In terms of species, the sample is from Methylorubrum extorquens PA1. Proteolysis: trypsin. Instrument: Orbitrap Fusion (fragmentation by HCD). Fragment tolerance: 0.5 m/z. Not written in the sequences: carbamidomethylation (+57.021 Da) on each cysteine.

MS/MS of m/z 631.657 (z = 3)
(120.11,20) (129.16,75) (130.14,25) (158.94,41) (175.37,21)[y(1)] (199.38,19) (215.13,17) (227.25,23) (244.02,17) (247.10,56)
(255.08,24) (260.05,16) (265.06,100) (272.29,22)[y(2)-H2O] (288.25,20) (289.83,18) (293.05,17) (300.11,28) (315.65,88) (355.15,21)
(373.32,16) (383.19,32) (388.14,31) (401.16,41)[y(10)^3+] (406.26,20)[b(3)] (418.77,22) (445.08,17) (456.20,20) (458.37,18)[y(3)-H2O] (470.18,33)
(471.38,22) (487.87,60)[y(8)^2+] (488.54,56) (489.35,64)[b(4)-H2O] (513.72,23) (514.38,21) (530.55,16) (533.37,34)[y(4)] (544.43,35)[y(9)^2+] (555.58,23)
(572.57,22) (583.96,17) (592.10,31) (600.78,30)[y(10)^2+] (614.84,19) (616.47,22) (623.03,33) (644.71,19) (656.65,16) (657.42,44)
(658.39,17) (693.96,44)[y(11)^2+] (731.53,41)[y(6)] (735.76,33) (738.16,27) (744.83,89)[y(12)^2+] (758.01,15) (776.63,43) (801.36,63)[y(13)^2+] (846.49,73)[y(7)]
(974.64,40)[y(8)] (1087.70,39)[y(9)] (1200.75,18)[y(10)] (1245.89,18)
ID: EYITWLLKDTPGWDR 99%
Molecular formula: C89H129N21O25
Theoretical neutral mass: 1891.9468 Da
Intensity explained: 36%
Bond coverage: 10 of 14
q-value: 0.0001
Protein match: L,D-transpeptidase family protein (KEC54_08040, A0A1P8QIM4)
Protein's organism: Methylorubrum extorquens
Measured neutral mass: 1891.949 Da